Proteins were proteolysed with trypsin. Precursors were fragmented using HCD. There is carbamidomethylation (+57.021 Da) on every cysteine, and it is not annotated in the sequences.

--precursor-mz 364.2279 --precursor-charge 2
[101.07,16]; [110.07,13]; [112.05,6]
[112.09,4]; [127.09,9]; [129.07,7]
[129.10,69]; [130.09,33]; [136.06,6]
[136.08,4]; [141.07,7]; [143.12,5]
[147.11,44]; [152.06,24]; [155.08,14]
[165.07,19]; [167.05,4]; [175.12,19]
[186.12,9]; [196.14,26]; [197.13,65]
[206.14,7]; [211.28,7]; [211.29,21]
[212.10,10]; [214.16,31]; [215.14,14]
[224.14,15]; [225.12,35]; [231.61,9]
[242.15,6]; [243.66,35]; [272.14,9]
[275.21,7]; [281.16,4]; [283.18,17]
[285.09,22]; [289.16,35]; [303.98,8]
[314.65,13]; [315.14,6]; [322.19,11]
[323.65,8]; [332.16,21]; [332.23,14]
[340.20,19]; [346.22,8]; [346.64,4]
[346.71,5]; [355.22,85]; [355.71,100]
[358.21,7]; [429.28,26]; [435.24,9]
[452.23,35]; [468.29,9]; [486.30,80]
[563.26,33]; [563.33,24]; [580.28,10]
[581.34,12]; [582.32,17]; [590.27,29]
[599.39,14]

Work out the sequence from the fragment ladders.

Precursor m/z 364.2279, charge 2+, neutral mass 726.441 Da.

With water plus a proton (19.018) as the starting point, the y ladder from the C-terminus reads:
y1 147.11: +128.09 = K
y2 275.21: +128.10 = K
y3 332.23: +57.02 = G
y4 429.28: +97.05 = P
y5 486.30: +57.02 = G
y6 599.39: +113.09 = L/I
Difference between MH+ and the last y ion: 128.06 = Q

In the b series, reading runs from the N-terminus and begins at a proton (1.007):
b2 242.15: +241.14 = maybe L/I + Q; order not shown
b 581.34: +339.19 = unidentified residues
Delta mass, final b ion to full peptide (MH+ minus water): 128.10 = K

The matching peptide is QLGPGKK; 726.439 Da is its calculated mass. The ladders do not distinguish L from I.

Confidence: 99%
Marked peaks: a1 = 101.07, int(GP-CO) = 127.09, y1-H2O = 129.10, y1-NH3 = 130.09, y1 = 147.11, int(GP) = 155.08, int(GK) = 186.12, int(GPG) = 212.10, a2 = 214.16, y4^2 = 215.14, b2-H2O = 224.14, b2-NH3 = 225.12, b2 = 242.15, y5^2 = 243.66, y2 = 275.21, b3-H2O = 281.16, int(PGK) = 283.18, y3 = 332.23, int(GPGK) = 340.20, precursor-H2O^2 = 355.22, precursor-NH3^2 = 355.71, y4 = 429.28, b5-H2O = 435.24, y5 = 486.30, b6-H2O = 563.33, b6 = 581.34, y6 = 599.39